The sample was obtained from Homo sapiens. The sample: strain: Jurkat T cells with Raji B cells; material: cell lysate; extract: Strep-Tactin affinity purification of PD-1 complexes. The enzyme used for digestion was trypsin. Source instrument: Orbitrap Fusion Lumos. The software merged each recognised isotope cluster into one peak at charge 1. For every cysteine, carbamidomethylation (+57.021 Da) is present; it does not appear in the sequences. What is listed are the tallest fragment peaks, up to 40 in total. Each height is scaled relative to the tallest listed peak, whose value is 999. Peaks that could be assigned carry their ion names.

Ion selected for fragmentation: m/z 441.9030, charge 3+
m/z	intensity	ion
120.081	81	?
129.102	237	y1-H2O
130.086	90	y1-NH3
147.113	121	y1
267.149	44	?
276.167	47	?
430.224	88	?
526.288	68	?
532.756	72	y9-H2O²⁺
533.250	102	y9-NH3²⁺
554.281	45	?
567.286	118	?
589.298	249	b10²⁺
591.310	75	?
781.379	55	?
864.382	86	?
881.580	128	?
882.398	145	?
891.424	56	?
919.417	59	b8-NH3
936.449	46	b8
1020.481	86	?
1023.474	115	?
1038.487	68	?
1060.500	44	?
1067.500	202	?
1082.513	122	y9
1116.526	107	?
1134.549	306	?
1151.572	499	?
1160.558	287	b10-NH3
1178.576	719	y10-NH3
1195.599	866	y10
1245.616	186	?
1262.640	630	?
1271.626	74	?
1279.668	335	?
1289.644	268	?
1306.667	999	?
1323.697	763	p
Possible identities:
  KLQATVQELQK + a calcium ion in place of two protons (+37.947 Da) (site open) | 20%
  KIM[Oxidation]KTGGTNTEK | 5%
  something else | 75%
More than one peptide fits the precursor and some of the fragments.